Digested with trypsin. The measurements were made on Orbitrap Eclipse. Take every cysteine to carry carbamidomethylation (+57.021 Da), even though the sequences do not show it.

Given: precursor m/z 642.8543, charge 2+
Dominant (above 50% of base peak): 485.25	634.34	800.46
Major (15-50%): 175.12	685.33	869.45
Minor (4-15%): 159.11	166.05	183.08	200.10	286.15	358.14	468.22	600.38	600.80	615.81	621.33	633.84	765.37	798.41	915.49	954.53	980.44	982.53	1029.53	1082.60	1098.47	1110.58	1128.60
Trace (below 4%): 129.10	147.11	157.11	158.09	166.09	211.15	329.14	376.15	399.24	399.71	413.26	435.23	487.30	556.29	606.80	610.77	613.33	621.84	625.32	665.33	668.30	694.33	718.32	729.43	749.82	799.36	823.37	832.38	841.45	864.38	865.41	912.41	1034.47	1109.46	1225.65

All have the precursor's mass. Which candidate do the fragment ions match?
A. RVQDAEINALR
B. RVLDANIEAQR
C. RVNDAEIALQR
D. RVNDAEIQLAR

Choice C (RVNDAEIALQR).

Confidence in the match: near certain
Fragment assignments: 157.11 is y1-H2O; 158.09 is y1-NH3; 175.12 is y1; 286.15 is y2-NH3; 399.24 is y3-NH3; 399.71 is b7 2+; 435.23 is b8 2+; 468.22 is b4-NH3; 485.25 is b4; 487.30 is y4; 556.29 is b5; 600.38 is y5; 633.84 is prec-H2O 2+; 634.34 is prec-NH3 2+; 668.30 is b6-NH3; 685.33 is b6; 729.43 is y6; 798.41 is b7; 800.46 is y7; 841.45 is a8; 869.45 is b8; 915.49 is y8; 954.53 is a9; 982.53 is b9; 1029.53 is y9; 1082.60 is a10; 1110.58 is b10; 1128.60 is y10
Probably co-isolated: AQEVM(+15.99)LEEDAEDM(+15.99)QKK (3+, m/z 642.62): 147.11 is y1; 200.10 is b2; 329.14 is b3; 665.33 is y5; 865.41 is y7; 980.44 is y8